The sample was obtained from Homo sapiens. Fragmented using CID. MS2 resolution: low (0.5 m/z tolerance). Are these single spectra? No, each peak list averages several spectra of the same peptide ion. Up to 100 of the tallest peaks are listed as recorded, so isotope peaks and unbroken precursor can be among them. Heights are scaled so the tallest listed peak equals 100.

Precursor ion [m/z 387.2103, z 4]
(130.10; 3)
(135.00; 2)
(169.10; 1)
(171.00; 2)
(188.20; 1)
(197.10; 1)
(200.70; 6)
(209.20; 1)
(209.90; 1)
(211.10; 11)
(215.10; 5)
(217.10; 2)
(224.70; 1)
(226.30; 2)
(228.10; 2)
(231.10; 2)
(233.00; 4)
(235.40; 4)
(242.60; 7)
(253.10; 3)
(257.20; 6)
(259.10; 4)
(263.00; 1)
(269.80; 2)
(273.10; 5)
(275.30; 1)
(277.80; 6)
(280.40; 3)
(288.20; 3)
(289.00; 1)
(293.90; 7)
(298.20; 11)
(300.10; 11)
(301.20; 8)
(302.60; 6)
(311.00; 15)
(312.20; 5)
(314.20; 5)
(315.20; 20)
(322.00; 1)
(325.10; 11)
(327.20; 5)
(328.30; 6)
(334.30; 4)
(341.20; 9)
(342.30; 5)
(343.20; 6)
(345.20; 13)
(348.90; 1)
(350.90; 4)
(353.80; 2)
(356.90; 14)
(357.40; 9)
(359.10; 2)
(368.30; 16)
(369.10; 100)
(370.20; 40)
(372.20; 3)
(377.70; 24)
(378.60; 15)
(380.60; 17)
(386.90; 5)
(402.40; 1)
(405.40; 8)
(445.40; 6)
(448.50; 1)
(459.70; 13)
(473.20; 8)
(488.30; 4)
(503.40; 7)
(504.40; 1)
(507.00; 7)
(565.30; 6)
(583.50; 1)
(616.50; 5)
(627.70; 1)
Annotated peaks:
211.10 b2 +Q(-17.03)V
369.10 b4 +AS
341.20 a4
Call: Q(-17.03)VASM(+15.99)TKPTTIIEK
Confidence in the match: 0.70